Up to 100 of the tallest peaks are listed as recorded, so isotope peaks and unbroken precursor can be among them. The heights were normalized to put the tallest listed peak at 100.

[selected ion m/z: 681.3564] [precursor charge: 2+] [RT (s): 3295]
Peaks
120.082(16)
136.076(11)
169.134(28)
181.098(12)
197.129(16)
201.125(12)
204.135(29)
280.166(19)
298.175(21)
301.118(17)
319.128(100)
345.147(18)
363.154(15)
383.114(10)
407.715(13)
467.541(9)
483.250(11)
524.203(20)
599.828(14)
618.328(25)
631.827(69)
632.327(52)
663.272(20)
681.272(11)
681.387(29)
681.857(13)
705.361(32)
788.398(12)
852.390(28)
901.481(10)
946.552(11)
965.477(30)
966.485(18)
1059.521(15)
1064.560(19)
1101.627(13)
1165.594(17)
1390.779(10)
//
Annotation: 204.135 y2 +GK, 618.328 y5 +PW[Dioxidation]V, 705.361 y6 +S, 852.390 y7 +M[Oxidation], 965.477 y8 +L, 483.250 y8 2+, 1064.560 y9 +V, 1165.594 y10 +T, 631.827 y11 2+ +P, 197.129 b2 +VP, 298.175 b3 +T, 1059.521 b9, 788.398 y7-CH4SO, 901.481 y8-CH4SO, 599.828 y11-CH4SO 2+, 280.166 b3-H2O, 169.134 a2, 201.125 internal TV, 632.327 y11 2+ isotope, 966.485 y8 isotope
Call: VPTVLM[Oxidation]SPW[Dioxidation]VGK (fairly high, 85%)
Calculated mass: 1360.7061 Da | Precursor error: -5.7 ppm | Share of listed intensity explained: 58% | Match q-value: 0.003 | Protein match: DNA, SC103 (AO090103000073, Q2TYX2) | Measured neutral mass: 1360.698 Da

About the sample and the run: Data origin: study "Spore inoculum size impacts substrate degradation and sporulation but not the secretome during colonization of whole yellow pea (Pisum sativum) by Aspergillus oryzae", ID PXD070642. Species in the dataset: Lathyrus oleraceus and Aspergillus oryzae RIB40. Recorded for this sample: material: aqueous extract of colonized pea; time: 7 days; medium: whole yellow pea (solid-state fermentation). The sample was digested using trypsin. Note that the instrument was Orbitrap Exploris 480.